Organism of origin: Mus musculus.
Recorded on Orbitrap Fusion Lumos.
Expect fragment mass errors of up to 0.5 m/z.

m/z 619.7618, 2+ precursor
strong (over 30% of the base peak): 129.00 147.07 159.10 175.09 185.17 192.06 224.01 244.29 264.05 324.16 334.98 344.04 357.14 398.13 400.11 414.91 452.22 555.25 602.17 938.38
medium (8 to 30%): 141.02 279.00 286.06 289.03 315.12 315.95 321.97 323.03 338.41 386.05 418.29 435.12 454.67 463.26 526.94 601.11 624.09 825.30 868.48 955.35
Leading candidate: QDAAGKDS[+79.9663]PNR [moderate]; else WGRS[+79.9663]GSGGHEK selected as M+1 [very weak]
Observed mass: 1237.509 Da
Fragment matches for the leading candidate:
| m/z | ion |
|---|---|
| 175.09 | y1 |
| 286.06 | b6²⁺ or y5-H3PO4²⁺ |
| 289.03 | y2 |
| 315.12 | b3 |
| 386.05 | b4 or y3 |
| 418.29 | y7-H2O²⁺ or b8-H2O²⁺ |
| 825.30 | a8 |